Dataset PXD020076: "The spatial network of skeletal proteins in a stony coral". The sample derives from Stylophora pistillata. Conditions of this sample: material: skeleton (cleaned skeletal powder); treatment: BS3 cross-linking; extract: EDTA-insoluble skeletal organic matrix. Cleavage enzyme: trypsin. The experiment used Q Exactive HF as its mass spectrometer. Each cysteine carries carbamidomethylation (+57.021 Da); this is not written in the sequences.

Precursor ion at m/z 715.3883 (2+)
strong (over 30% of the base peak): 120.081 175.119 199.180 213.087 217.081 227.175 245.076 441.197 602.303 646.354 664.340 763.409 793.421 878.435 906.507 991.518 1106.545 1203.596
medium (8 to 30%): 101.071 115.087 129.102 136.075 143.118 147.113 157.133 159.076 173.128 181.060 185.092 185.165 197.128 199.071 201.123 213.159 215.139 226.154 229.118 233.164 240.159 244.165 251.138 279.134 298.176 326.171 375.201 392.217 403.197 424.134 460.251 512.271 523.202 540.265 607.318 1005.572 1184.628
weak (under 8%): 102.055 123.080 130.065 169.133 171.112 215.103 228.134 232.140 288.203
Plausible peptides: {"IIPDIDVGFAVRD": "confident, 99%"}
Modified residues: none
Theoretical neutral mass: 1428.7613 Da
Precursor error: +0.5 ppm
Cleavages seen: 8 of 12
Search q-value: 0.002
Precursor neutral mass: 1428.762 Da
Cleavage: one end was not made by the enzyme
Residues whose order the peaks leave open: A10-D13
Identified fragments: Imm-F = 120.08, a2 = 199.18, b2 = 227.18, int(IPD) = 326.17, int(VGFA) = 375.20, int(PDID) = 441.20, y4 = 460.25, int(PDIDV) = 540.27, y11^2 = 602.30, y5 = 607.32, y6 = 664.34, y7 = 763.41, y8 = 878.44, y9 = 991.52, y10 = 1106.55, y11 = 1203.60